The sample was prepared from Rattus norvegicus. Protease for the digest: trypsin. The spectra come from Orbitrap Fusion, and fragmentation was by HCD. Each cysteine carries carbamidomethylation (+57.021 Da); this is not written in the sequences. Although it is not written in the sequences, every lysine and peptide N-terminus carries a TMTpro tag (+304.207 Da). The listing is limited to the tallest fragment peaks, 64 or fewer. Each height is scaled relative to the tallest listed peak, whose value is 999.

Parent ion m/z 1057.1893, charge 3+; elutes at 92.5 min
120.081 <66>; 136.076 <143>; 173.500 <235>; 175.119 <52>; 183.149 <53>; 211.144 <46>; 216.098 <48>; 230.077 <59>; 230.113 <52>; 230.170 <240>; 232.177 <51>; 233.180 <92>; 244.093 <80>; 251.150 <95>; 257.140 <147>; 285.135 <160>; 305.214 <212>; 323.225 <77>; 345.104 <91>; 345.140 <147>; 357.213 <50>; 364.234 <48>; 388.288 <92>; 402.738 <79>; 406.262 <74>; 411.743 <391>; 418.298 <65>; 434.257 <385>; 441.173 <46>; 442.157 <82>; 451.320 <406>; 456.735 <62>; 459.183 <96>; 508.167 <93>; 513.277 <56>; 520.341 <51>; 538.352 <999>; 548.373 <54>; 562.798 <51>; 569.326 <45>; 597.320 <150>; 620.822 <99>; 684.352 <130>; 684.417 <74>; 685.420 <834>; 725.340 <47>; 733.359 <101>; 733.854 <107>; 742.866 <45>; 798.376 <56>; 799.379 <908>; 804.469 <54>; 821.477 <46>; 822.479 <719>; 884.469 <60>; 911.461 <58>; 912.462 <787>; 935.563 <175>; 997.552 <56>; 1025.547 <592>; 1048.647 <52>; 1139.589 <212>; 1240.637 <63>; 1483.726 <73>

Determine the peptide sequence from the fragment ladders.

In neutral form, the 3+ precursor at m/z 1057.1893 has a mass of 3168.546 Da.

Start at 19.018 (water plus a proton) and follow the y series from the C-terminus:
y1 451.320: +432.302 = K(+304.21)
y2 538.352: +87.032 = S
y3 685.420: +147.068 = F
y4 822.479: +137.059 = H
y5 935.563: +113.084 = L/I
y6 1048.647: +113.084 = L/I
Between the last y ion and the whole peptide (MH+): 2120.91 = a stretch that the mass alone does not identify

Here is the b series, read from the N-terminus and starting from a proton (1.007):
b1 434.257: +433.250 = E with the terminal +304.21
b2 597.320: +163.063 = Y
b3 684.352: +87.032 = S
b4 799.379: +115.027 = D
b5 912.462: +113.083 = L/I
b6 1025.547: +113.085 = L/I
b7 1139.589: +114.042 = N
b8 1240.637: +101.048 = T
b10 1483.726: +243.089 = a gap consistent with D + Q, or E + N, or G + W

b 1483.726 plus y 1048.647 differs from the neutral mass plus two protons by 638.19 = a stretch that the mass alone does not identify

Combined: EYSDLLNT[243.089][638.19]LLHFSK. These steps give only the mass of each gap. Leu and Ile weigh the same, so both are written L.

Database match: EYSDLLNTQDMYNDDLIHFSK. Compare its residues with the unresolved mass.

243.089 = QD (calculated 243.086)
638.19 = MYNDD (calculated 638.201)
The whole peptide comes to 3168.557 Da, against 3168.546 measured.

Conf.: near certain, 99%
Peak identities: y1 451.320, y2 538.352, y3 685.420, y4 822.479, y4++ 411.743, y5 935.563, y6 1048.647, b1 434.257, b2 597.320, b3 684.352, b4 799.379, b5 912.462, b6 1025.547, b7 1139.589, b8 1240.637, b10 1483.726, y2-H2O 520.341, y4-H2O 804.469, y4-H2O++ 402.738, a1 406.262, a2 569.326, a5 884.469, a6 997.552, internal-NT 216.098, internal-ND 230.077, internal-TQ 230.113, internal-QD 244.093, internal-IH 251.150, internal-HF-CO 257.140, internal-HF 285.135, internal-NDD 345.104, internal-TQD 345.140, internal-LIH 364.234, internal-NTQD 459.183, internal-YNDD 508.167, Imm-F 120.081, Imm-Y 136.076, intact tag 305.214